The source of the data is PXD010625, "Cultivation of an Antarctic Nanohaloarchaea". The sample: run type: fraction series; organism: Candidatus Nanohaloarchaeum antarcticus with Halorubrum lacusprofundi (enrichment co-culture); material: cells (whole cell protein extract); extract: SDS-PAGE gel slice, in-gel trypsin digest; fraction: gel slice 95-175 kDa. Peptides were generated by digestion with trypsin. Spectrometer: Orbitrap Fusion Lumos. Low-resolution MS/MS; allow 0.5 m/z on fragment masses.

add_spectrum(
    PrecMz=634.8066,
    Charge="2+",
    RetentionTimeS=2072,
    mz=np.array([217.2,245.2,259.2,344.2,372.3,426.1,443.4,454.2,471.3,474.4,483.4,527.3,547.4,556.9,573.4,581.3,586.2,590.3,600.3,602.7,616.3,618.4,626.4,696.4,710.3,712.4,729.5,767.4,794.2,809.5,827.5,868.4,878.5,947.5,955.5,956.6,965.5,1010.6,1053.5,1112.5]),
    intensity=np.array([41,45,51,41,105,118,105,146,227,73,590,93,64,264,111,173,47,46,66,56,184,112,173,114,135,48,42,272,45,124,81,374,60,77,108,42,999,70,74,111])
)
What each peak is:
581.3 y4
696.4 y5
767.4 y6
868.4 y7
965.5 y8
483.4 y8(2+)
1112.5 y9
556.9 y9(2+)
573.4 b6
947.5 y8-H2O
Assignment: GVFPTADGWYR
Match confidence: 99%
Other possibilities: -
Mods: none
Chemical formula: C60H81N15O16
Precursor mass error: +0.1 ppm
Intensity explained: 54%
Backbone bonds with an ion: 6 of 10
Precursor neutral mass: 1267.599 Da
Order not fixed by the main ion series: G1-V2, G8-R11